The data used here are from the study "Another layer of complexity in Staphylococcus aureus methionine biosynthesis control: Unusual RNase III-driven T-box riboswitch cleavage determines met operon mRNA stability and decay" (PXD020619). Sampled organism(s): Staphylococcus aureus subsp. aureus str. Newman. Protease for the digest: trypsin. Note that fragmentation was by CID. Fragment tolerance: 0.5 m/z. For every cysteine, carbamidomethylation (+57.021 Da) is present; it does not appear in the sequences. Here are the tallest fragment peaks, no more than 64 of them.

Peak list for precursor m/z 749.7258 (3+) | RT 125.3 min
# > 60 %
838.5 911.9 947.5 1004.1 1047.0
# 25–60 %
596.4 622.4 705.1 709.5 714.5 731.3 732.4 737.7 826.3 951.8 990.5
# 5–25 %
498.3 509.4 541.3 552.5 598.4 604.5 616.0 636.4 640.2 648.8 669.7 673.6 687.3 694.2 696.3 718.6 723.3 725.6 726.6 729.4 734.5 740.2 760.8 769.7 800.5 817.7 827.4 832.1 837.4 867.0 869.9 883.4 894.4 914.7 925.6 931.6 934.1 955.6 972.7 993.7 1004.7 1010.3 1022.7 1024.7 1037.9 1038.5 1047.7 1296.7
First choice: STDELHLENGEALEISQLLK(+8.01)
Conf.: 0.99
Modifications: a heavy SILAC label on K20 | Calculated mass: 2246.1522 Da | Mass error: +1.5 ppm | Bond coverage: 11 of 19 | Protein: D-alanine--D-alanine ligase (ddl, A6QIS7) | Position in protein: 61-80 | Neutral mass: 2246.156 Da | Residues the ladder does not order: S1-D3, E4-E8, N9-E11
Fragment assignments:
ion	m/z
y4	509.4
y5	596.4
b12++ or y17+++	648.8
y6	709.5
b15++	826.3
y7	838.5
b16++	869.9
b8	925.6
b17++	934.1
y8	951.8
y17++	972.7
b18++	990.5
y9-H2O	1004.7
y9	1022.7
b19++	1047.0
b12	1296.7